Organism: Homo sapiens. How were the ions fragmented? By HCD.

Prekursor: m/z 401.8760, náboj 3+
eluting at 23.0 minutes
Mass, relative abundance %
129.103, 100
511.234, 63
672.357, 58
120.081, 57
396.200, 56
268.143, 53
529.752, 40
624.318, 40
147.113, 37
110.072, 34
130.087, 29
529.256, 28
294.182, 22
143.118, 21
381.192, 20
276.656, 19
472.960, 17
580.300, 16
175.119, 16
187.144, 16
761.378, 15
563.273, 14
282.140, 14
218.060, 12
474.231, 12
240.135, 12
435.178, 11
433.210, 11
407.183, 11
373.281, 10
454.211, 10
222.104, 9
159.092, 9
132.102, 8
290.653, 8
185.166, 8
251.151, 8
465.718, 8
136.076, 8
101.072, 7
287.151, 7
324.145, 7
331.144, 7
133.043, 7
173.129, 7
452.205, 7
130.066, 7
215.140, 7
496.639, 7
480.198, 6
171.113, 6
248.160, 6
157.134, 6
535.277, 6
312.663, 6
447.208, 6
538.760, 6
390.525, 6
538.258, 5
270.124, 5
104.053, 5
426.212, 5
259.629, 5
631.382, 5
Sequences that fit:
1. KQWHLGC(+57.02)FK, probability 0.99
Formula: C56H82N16O12S | Calculated mass: 1202.6019 Da | Precursor error: +3.6 ppm | Intensity explained: 69% | Backbone bonds with an ion: 8 of 8 | Protein's organism: Homo sapiens | Observed mass: 1202.606 Da
Ion assignments:
y1-H2O 129.10
y4 511.23
immonium F 120.08
precursor-NH3^3+ 396.20
y8-NH3^2+ 529.75
y5 624.32
y1 147.11
immonium H 110.07
y1-NH3 130.09
b8^2+ 529.26
y2 294.18
internal LG-CO 143.12
y6^2+ 381.19
b4 580.30
y6 761.38
b4-NH3 563.27
b4-NH3^2+ 282.14
internal GC(+57.02) 218.06
y7^2+ 474.23
b2-NH3 240.14
y3 454.21
immonium W 159.09
b4^2+ 290.65
internal HL 251.15
y7-NH3^2+ 465.72
immonium Q 101.07
internal WH 324.15
internal LGC(+57.02) 331.14
immonium C(cam) 133.04
internal QWH 452.21
internal LG 171.11
y5^2+ 312.66
b7-NH3^2+ 447.21
y8^2+ iso1 538.76
y8^2+ 538.26
b3-NH3 426.21